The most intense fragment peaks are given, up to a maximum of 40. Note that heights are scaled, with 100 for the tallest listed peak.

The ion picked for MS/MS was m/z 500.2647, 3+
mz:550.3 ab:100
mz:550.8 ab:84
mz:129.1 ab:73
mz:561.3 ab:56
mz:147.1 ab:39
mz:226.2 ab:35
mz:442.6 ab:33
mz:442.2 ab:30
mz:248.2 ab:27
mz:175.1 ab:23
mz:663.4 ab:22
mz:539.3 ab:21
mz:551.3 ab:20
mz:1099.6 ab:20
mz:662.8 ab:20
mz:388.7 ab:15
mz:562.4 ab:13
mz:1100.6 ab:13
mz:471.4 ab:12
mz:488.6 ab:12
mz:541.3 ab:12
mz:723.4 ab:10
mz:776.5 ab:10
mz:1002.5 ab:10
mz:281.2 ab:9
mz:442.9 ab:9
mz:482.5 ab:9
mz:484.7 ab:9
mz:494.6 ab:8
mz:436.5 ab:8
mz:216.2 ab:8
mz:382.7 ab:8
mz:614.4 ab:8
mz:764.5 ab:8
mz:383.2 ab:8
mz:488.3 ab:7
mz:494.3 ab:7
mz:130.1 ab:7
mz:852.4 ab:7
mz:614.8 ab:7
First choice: SSPKPPESKPSETK, 99%
Chemical formula: C64H107N17O24; Matched intensity: 62%; Bond coverage: 9 of 13; Protein's organism: Nitrosopumilus maritimus
What each peak is:
* 129.1 = y1-H2O
* 147.1 = y1
* 175.1 = b2
* 248.2 = y2
* 281.2 = y5++
* 383.2 = b4-NH3
* 388.7 = y7++
* 442.6 = y12+++
* 471.4 = y13+++
* 494.6 = parent-H2O+++
* 541.3 = y10-H2O++
* 550.3 = y10++
* 561.3 = y5
* 562.4 = y5 isotope
* 614.4 = y11++
* 663.4 = y12++
* 723.4 = b7
* 776.5 = y7
* 1002.5 = y9
* 1099.6 = y10
* 1100.6 = y10 isotope

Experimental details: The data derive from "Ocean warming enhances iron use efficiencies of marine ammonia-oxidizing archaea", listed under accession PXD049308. Taxonomy: Nitrosopumilus maritimus SCM1. Sample details: strain: SCM1; material: whole cells; medium: trace metal clean medium with 1 mM ammonia. Cleaved with trypsin. Tandem mass spectra were obtained on Orbitrap Fusion. Low-resolution MS/MS; allow 0.5 m/z on fragment masses.